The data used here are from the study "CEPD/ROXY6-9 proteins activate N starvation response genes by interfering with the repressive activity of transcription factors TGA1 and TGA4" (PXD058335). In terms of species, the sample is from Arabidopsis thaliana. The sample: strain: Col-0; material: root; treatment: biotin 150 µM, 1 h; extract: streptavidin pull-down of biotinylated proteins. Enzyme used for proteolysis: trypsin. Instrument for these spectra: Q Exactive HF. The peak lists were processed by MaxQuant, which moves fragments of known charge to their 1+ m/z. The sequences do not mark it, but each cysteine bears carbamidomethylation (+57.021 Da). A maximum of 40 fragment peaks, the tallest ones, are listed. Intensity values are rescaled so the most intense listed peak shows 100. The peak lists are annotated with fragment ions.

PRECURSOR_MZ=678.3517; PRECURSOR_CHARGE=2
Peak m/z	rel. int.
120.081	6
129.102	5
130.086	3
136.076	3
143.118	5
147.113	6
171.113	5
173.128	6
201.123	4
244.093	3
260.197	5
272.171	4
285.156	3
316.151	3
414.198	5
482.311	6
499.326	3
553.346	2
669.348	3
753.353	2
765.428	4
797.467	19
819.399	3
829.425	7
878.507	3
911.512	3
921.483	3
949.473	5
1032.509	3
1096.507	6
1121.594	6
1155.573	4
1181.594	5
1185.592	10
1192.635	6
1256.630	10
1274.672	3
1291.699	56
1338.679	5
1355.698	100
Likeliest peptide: no reliable match
Observed mass: 1354.689 Da